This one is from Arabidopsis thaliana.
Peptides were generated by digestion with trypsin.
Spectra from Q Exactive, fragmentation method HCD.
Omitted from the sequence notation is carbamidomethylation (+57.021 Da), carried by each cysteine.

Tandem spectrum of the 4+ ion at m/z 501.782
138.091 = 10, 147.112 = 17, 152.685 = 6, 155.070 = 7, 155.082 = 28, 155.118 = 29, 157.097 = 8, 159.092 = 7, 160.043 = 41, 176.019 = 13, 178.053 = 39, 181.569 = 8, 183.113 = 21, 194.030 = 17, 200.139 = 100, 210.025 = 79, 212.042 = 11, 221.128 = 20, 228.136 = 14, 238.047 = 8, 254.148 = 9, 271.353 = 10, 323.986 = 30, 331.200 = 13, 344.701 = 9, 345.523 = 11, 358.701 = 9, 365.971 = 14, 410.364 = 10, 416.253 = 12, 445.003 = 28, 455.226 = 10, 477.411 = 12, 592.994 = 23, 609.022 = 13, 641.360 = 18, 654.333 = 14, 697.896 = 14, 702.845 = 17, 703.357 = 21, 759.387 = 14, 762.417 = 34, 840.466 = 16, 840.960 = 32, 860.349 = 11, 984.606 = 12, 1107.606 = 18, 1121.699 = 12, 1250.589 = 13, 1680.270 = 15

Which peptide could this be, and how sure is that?
NLPGVELCHVERLNLLK (confident, 99%)

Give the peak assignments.
147.112 is y1; 200.139 is a2; 228.136 is b2; 254.148 is int. PGV; 592.994 is y15(3+); 641.360 is y10(2+); 697.896 is y11(2+); 702.845 is b12(2+); 759.387 is b13(2+); 762.417 is y12(2+); 840.466 is y14(2+); 984.606 is y8; 1121.699 is y9

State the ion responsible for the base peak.
At m/z 200.139 the ion is a2, which denotes the first 2 residues (NL), charge 1+, minus CO.

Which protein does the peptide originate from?
Large ribosomal subunit protein uL4y (RPL4D, P49691), residues 230 to 246; it is shared, with other genes numbering 7.